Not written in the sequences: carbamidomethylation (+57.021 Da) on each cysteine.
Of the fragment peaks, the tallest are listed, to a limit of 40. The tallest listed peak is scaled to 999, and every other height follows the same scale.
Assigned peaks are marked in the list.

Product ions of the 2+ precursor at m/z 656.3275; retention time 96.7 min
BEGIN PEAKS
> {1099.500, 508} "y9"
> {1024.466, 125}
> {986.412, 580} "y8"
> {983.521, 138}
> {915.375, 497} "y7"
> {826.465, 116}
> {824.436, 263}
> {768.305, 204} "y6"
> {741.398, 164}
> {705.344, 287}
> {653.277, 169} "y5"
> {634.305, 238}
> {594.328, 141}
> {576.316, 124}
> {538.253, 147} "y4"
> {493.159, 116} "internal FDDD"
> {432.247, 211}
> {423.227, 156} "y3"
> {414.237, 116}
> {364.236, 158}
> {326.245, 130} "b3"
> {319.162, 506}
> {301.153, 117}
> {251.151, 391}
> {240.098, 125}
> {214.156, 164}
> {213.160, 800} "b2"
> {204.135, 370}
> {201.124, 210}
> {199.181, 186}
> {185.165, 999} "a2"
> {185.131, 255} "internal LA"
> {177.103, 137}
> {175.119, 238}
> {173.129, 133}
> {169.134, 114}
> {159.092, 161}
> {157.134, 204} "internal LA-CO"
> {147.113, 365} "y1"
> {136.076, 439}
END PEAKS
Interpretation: VLLAFDDDFEK [0.99]
PTMs: none; Theoretical neutral mass: 1310.6394 Da; Intensity explained: 49%; From protein: Thioredoxin domain-containing protein (A0A8R2DM14)

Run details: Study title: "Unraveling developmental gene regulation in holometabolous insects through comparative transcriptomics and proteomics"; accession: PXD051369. Taxon: Bombyx mori. Sample details: material: whole animal; time: pupa, day 3 post-pupation; stage: pupa. The enzyme used for digestion was trypsin. For these measurements the instrument was Orbitrap Exploris 480 and fragmentation was done by HCD.